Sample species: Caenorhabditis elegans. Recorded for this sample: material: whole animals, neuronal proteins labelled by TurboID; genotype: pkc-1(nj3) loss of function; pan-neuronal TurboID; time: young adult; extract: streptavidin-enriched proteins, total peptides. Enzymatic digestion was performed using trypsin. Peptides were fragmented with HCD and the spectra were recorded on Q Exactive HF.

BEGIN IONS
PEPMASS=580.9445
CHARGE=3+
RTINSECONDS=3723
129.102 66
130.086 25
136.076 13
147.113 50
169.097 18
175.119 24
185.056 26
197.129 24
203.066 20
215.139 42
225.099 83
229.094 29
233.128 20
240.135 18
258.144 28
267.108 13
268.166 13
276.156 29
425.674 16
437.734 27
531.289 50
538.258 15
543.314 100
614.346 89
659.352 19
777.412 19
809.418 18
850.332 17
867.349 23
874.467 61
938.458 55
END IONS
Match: DDEHKNQPYAPAVEK (probable)
Modifications: none | Formula: C75H113N21O27 | Monoisotopic mass: 1739.8115 Da | Share of listed intensity explained: 61% | Protein match: Rab GDP dissociation inhibitor (gdi-1, Q2V4S2) | Precursor neutral mass: 1739.812 Da
Fragment assignments:
- 129.102: y1-H2O+
- 130.086: y1-NH3+
- 136.076: immonium Y
- 147.113: y1+
- 169.097: internal AP
- 203.066: a2+
- 240.135: internal APA
- 258.144: y2-H2O+
- 267.108: internal EH
- 268.166: internal PAV
- 276.156: y2+
- 425.674: b7-NH3++
- 437.734: y8++
- 543.314: y5+
- 614.346: y6+
- 777.412: y7+
- 850.332: b7-NH3+
- 867.349: b7+
- 874.467: y8+